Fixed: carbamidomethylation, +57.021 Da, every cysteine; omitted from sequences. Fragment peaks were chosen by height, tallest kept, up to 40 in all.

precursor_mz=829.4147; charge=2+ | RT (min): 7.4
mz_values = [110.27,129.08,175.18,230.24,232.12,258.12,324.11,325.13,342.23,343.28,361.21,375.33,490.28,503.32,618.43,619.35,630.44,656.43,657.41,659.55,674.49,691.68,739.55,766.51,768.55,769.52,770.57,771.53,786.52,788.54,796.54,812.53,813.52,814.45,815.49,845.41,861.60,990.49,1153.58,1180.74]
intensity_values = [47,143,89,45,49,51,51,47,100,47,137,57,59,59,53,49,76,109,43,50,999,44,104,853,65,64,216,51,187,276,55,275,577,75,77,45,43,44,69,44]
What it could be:
1. FGHHGGNHPVKDVEK: 90%
Mods: none
Calculated mass: 1656.8121 Da
Precursor error: +1.7 ppm
Intensity explained: 11%
Bonds covered: 4 of 14
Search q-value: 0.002
Source protein: Carbamoyl phosphate synthase small chain (carA, P0A6F2)
Organism: Escherichia coli
Ion assignments: 375.33 (y3), 490.28 (y4), 618.43 (y5), 342.23 (b3), 129.08 (y1-H2O), 258.12 (y2-H2O), 796.54 (y7-H2O), 324.11 (b3-H2O), 110.27 (imm H)

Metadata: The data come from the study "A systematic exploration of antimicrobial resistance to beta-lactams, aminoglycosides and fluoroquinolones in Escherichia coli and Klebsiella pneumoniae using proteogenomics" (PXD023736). This sample is of Escherichia coli origin. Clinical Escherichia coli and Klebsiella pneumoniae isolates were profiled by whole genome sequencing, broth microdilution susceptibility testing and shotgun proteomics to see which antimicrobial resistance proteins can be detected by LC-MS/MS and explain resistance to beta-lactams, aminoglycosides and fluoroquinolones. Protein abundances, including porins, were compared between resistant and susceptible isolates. Recorded for this sample: material: cell pellet; medium: Mueller-Hinton II broth; time: overnight culture. enzyme=trypsin. Fragment spectra were generated by HCD and measured on Orbitrap Fusion Lumos. Fragment tolerance: 0.5 m/z.